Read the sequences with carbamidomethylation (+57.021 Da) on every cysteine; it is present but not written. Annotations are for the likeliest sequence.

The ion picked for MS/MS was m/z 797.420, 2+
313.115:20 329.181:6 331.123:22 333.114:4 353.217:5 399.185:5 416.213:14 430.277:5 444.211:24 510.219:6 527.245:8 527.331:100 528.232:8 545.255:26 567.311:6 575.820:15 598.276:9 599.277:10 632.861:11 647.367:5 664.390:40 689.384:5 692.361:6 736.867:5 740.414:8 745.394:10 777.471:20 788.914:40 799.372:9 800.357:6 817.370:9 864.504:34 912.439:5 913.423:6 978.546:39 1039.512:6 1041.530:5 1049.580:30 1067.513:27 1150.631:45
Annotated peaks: y4 = 430.28, y5 +P = 527.33, y6 +H = 664.39, y7 +L = 777.47, y8 +S = 864.50, y9 +N = 978.55, y10 +A = 1049.58, y11 +T = 1150.63, y11(2+) = 575.82, y13(2+) +NI = 689.38, b3 +DTN = 331.12, b4 +I = 444.21, b5 +T = 545.26, b8 +ANS = 817.37, b10 +LH = 1067.51, y6-NH3 = 647.37, y11-NH3(2+) = 567.31, b3-H2O = 313.12, b5-H2O = 527.25, b5-NH3 = 528.23, b6-H2O = 598.28, b9-H2O = 912.44, b9-NH3 = 913.42, a4 = 416.21, a10 = 1039.51, parent-NH3(2+) = 788.91, int(TNI) = 329.18, int(PGVV) = 353.22
Ranked matches:
1. DTNITANSLHPGVVR: almost certain
Modifications: none
Elemental formula: C67H112N22O23
Cleavages seen: 10 of 14
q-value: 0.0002
Precursor neutral mass: 1592.825 Da
Residues the ladder does not order: D1-T2, G12-R15

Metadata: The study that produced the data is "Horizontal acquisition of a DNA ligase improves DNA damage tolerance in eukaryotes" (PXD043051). Species of origin: Adineta vaga. Conditions of this sample: material: whole animal soluble protein extract. Digestion enzyme: trypsin. For these measurements the instrument was timsTOF Pro.